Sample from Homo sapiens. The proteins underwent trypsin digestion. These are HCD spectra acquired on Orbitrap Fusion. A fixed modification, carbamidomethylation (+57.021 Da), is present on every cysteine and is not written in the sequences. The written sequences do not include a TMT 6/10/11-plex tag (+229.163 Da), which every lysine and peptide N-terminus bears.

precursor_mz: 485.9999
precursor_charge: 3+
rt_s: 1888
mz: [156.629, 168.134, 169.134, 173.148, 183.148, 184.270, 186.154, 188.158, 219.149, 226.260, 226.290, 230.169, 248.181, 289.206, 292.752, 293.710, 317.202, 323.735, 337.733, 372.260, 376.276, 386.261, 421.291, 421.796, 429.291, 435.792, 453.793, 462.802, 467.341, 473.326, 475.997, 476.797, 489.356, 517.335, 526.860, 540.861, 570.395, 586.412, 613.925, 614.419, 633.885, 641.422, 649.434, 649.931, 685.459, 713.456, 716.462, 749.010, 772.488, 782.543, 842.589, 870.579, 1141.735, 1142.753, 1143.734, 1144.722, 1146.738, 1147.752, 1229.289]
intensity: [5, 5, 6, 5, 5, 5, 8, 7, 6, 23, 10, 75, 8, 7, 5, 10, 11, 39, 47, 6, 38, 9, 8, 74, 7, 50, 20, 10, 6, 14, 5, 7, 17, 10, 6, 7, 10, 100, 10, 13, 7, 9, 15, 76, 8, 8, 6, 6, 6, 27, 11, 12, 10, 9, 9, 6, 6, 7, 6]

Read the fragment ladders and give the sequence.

Precursor (3+) at m/z 485.9999: neutral mass 1454.978 Da.

Beginning at water plus a proton (19.018), read the y ions from the C-terminus:
y1 376.276: +357.258 = K(+229.16)
y2 489.356: +113.080 = L/I
y3 586.412: +97.056 = P
y5 782.543: +196.131 = tentatively P + V, order unknown
Mass difference, last y ion to MH+: 673.44 = tentatively K(+229.16) + S, after taking off the terminal +229.16, order unknown

The b ions, taken from the N-terminus, build up from a proton (1.007):
b1 317.202: +316.195 = S with the terminal +229.16
b(n) 870.579: +553.377 = an unread stretch
The gap from the last b ion to the whole peptide (MH+, less water) is 567.40, which corresponds to an unread stretch

Given the precursor mass, the b ion at 317.202 and the y ion at 782.543 break bonds that are 357.25 apart: K(+229.16)

The steps fix SK[gap 196.131]PLK, where a mass stands for residues that they leave open. Each L may be isoleucine.

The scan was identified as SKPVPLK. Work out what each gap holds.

PV accounts for the 196.131 gap (calc. 196.121).
The whole peptide comes to 1454.979 Da, against 1454.978 measured.

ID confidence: 0.99
Peak labels: 376.276 [y1+], 489.356 [y2+], 586.412 [y3+], 293.710 [y3++], 782.543 [y5+], 570.395 [y6++], 317.202 [b1+], 337.733 [b2++], 386.261 [b3++], 870.579 [b4+], 435.792 [b4++], 540.861 [b6++], 289.206 [a1+], 842.589 [a4+], 230.169 [whole tag]